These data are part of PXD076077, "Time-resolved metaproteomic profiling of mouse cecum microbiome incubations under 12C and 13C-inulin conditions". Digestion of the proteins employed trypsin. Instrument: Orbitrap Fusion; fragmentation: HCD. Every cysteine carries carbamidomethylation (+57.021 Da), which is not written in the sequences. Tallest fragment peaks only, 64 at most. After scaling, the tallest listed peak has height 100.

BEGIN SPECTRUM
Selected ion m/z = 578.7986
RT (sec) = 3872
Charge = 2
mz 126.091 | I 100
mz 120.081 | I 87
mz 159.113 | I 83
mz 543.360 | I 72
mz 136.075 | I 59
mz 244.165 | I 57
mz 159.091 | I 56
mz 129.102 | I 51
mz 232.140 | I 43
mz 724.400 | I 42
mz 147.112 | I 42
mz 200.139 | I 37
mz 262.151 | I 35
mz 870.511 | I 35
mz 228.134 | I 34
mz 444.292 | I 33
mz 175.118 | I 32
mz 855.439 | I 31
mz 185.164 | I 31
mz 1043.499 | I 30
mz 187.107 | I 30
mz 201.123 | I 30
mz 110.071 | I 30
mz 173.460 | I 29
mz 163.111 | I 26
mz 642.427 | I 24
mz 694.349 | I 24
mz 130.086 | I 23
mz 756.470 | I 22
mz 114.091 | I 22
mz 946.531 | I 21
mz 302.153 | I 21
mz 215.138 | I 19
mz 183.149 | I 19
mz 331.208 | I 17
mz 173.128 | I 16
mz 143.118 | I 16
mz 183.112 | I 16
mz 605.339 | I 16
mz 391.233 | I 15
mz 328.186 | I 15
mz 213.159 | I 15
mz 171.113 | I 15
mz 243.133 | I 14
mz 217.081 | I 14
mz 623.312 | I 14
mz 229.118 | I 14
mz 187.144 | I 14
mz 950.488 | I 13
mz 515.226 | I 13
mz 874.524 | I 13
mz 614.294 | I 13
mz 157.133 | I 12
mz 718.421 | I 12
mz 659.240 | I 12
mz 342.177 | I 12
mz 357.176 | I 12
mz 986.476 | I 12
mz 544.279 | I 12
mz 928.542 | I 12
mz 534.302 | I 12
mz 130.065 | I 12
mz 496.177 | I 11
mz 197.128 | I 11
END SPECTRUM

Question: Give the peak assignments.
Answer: y1 at 147.112; y2 at 244.165; y3 at 391.233; y6 at 724.400; y7 at 855.439; y8 at 986.476; y9 at 1043.499; b2 at 171.113; b3 at 302.153; y1-H2O at 129.102; y1-NH3 at 130.086; a2 at 143.118; imm(F) at 120.081; imm(Y) at 136.075

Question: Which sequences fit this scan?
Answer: LGMMGIYFPK [confident]

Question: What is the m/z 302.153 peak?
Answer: The identity of the m/z 302.153 peak is b3: the first 3 residues (LGM), charge 1+.

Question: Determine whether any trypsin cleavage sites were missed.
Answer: None were missed.